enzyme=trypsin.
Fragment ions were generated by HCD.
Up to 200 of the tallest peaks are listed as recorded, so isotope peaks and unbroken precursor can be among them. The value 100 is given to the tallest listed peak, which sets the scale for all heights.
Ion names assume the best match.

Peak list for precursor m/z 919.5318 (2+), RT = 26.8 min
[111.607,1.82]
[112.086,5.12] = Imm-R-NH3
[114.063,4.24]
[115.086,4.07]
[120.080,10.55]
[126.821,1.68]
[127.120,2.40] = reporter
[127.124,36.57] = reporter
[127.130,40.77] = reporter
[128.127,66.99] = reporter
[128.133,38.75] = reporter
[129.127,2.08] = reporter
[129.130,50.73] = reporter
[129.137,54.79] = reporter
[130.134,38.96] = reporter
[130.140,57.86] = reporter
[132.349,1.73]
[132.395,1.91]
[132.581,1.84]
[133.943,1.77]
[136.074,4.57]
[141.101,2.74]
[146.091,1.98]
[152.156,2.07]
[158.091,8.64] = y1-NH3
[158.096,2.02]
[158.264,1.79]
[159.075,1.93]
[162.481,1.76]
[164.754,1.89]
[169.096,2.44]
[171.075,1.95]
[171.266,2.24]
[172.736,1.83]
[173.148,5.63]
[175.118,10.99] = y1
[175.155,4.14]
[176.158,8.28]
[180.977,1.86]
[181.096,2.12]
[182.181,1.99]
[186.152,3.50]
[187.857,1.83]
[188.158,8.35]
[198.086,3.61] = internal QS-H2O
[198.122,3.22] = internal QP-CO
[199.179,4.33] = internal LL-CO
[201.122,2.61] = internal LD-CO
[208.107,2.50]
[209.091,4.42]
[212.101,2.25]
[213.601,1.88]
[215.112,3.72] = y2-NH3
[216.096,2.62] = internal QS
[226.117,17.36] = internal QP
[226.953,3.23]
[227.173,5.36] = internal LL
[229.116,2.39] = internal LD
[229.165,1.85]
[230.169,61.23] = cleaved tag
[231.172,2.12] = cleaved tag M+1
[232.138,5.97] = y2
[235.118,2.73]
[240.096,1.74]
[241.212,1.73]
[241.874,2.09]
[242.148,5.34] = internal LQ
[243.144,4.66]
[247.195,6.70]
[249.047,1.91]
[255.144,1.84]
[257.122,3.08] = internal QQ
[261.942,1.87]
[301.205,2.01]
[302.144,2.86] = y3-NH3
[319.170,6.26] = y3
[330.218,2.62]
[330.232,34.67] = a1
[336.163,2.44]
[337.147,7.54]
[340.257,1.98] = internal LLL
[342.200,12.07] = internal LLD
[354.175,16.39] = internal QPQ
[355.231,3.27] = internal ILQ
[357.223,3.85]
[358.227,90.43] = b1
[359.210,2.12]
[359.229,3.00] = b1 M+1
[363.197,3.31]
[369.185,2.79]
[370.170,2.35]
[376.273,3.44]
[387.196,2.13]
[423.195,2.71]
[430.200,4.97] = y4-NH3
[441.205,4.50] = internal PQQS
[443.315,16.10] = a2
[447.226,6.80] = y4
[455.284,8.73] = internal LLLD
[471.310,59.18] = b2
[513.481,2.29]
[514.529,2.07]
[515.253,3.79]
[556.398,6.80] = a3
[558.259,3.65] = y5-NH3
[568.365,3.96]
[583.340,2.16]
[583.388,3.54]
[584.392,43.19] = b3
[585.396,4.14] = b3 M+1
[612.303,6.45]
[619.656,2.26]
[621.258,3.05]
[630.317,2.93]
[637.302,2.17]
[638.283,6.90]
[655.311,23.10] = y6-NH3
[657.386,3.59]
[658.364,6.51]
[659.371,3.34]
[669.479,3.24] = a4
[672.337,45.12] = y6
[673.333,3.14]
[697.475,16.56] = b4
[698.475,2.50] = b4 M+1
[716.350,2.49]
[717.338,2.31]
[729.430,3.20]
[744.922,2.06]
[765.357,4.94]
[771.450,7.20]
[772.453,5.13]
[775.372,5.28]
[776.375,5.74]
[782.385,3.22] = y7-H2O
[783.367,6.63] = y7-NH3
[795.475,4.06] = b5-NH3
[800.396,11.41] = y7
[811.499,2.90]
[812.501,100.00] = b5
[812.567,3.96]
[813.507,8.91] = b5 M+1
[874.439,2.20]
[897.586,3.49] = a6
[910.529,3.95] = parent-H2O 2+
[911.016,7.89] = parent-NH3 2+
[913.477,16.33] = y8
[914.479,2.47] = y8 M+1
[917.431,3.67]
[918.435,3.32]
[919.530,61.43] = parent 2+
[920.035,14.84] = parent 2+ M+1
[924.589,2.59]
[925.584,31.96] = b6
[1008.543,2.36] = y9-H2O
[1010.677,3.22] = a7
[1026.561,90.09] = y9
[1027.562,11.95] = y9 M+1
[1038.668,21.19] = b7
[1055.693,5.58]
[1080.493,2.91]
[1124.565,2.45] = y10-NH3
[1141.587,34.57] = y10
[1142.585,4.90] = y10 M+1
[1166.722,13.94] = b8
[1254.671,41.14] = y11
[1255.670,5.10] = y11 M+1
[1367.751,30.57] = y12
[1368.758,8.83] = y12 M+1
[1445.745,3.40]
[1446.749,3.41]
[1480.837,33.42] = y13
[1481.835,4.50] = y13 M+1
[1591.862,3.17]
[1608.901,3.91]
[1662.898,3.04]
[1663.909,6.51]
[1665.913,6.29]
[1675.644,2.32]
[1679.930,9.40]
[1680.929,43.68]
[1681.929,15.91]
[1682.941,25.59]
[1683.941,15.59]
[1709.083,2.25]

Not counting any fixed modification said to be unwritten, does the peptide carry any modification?
Yes, this peptide carries a TMT 6/10/11-plex tag on the N-terminus.

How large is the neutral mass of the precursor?
1837.049 Da, obtained as 2 × (m/z − 1.00728).

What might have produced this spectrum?
#1 [+229.1629]-QLLLDILQPQQSGR (0.99)

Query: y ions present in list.
y1, y2, y3, y4, y6, y7, y8, y9, y10, y11, y12 and y13.